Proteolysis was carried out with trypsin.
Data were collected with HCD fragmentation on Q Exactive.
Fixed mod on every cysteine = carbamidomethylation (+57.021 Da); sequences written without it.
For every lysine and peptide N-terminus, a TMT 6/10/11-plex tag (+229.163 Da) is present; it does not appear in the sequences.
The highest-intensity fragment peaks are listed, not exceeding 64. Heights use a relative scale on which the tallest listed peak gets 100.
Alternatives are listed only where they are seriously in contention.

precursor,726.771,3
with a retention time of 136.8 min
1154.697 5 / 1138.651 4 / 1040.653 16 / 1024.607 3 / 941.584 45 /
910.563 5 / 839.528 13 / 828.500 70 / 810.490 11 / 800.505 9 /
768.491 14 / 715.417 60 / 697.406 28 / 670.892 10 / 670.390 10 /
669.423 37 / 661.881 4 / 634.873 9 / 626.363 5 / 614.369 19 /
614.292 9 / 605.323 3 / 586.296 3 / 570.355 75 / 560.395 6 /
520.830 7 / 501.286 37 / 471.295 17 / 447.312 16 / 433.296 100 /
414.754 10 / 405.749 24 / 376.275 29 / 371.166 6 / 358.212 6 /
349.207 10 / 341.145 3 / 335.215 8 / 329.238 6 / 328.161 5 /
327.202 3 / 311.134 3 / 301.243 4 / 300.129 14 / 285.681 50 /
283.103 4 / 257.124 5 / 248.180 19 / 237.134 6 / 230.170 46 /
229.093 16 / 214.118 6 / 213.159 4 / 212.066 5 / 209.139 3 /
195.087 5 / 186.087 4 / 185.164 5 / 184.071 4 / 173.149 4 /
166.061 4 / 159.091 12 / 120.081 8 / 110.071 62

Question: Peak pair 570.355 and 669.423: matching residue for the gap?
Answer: The spacing of 99.068 matches valine (V), whose residue mass is 99.068.

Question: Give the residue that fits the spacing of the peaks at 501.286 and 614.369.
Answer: Between the peaks lies a gap of 113.083, matching leucine or isoleucine (L/I), for which the residue mass is 113.084.

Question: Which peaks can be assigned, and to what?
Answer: 376.28: y1 +K; 433.30: y2 +G; 570.36: y3 +H; 285.68: y3^2; 669.42: y4 +V; 335.22: y4^2; 768.49: y5 +V; 839.53: y6 +A; 910.56: y7 +A; 1024.61: y8 +N; 1138.65: y9 +N; 329.24: b1 +V; 501.29: b3 +GD; 614.37: b4 +I; 715.42: b5 +T; 828.50: b6 +I; 941.58: b7 +L; 1040.65: b8 +V; 1154.70: b9 +N; 697.41: b5-H2O; 810.49: b6-H2O; 301.24: a1; 800.51: a6; 185.16: internal-LV-CO; 186.09: internal-NA; 195.09: internal-HG; 209.14: internal-VH-CO; 213.16: internal-LV; 214.12: internal-VN; 229.09: internal-NN; 237.13: internal-VH; 257.12: internal-NAA; 300.13: internal-NNA; 327.20: internal-LVN; 328.16: internal-VNN; 371.17: internal-NNAA; 110.07: immonium H; 230.17: tag ion

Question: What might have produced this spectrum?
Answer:
1. VGDITILVNNAAVVHGK - high, 99%